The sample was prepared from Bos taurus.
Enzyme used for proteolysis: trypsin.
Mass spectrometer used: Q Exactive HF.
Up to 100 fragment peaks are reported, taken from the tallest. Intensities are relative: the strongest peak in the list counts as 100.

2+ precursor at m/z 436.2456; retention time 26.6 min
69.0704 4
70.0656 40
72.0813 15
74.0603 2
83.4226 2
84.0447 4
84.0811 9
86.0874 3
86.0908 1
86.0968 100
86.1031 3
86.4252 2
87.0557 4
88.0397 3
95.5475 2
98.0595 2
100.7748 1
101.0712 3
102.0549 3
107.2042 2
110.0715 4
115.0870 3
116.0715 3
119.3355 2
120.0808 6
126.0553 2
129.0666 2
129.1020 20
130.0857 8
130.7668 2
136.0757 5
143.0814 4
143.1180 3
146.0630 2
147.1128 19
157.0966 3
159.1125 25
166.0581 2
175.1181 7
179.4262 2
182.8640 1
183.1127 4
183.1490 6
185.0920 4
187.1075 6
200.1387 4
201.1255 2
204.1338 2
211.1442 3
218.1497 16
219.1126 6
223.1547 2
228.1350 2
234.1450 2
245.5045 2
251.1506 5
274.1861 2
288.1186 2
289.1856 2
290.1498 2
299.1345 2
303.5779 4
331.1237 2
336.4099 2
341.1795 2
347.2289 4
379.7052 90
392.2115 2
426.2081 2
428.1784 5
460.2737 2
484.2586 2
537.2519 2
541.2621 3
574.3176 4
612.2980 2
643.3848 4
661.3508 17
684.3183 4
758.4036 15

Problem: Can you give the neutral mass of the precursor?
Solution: A neutral mass of 870.477 Da follows from (m/z − 1.00728) × 2.

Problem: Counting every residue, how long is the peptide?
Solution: Length: 8 residues.

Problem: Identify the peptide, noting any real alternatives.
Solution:
* IPSNELAK (confidence 0.90)

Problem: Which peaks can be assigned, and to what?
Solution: y1 = 147.1128, y2 = 218.1497, y4 = 460.2737, y5 = 574.3176, y6 = 661.3508, y7 = 758.4036, y7^2 = 379.7052, b2 = 211.1442, b5 = 541.2621, y1-18 = 129.1020, y1-17 = 130.0857, y2-18 = 200.1387, y2-17 = 201.1255, a2 = 183.1490, internal PS-28 = 157.0966, internal PS = 185.0920, internal PSN = 299.1345, internal SNE = 331.1237, internal PSNE = 428.1784, internal PSNELA = 612.2980, immonium P = 70.0656, immonium E-18 = 84.0447, immonium K-17 = 84.0811, immonium L/I = 86.0968, immonium N = 87.0557, immonium E = 102.0549